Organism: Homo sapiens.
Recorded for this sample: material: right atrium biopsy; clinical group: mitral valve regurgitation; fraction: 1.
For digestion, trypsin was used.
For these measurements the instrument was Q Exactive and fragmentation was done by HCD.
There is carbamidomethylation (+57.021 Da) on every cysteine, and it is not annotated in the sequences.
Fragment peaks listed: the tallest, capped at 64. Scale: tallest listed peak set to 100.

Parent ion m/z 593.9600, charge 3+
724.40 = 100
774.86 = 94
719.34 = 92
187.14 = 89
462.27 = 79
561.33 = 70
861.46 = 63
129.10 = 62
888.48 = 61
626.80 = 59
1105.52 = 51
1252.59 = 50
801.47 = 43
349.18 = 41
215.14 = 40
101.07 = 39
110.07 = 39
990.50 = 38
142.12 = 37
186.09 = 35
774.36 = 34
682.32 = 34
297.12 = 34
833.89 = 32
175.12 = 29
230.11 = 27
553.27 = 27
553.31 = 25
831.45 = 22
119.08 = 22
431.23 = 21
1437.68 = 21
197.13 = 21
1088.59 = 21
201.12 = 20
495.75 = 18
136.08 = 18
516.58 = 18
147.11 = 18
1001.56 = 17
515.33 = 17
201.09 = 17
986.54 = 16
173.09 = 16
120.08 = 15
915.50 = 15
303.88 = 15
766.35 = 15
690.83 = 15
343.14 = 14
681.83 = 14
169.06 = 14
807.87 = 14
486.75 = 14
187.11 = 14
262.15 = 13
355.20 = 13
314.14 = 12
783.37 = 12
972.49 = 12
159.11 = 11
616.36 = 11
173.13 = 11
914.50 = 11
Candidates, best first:
* ITQGQFDEHYVLSSR [99%]
Modified residues: none; Molecular formula: C78H118N22O26; Error: -0.3 ppm; Intensity explained: 70%; Backbone bonds with an ion: 14 of 14; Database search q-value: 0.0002; Source protein: Creatine kinase S-type, mitochondrial (CKMT2, P17540); Location: 150-164; Protein's organism: Homo sapiens
Peak identities:
- immonium Q, 101.07
- immonium H, 110.07
- immonium F, 120.08
- immonium Y, 136.08
- internal-LS-CO, 173.13
- y1, 175.12
- internal-QG, 186.09
- a2, 187.14
- b2-H2O, 197.13
- internal-LS, 201.12
- b2, 215.14
- internal-TQ, 230.11
- y2, 262.15
- internal-QGQ, 314.14
- y3, 349.18
- y7^2, 431.23
- y4, 462.27
- y8-H2O^2, 486.75
- y8^2, 495.75
- y9^2, 553.27
- y5, 561.33
- y10^2, 626.80
- y11-H2O^2, 681.83
- y11-NH3^2, 682.32
- y11^2, 690.83
- y12^2, 719.34
- y6, 724.40
- y13-H2O^2, 774.36
- y13-NH3^2, 774.86
- y13^2, 783.37
- y14^2, 833.89
- y7, 861.46
- y8-H2O, 972.49
- y8, 990.50
- y9, 1105.52
- y10, 1252.59
- y12, 1437.68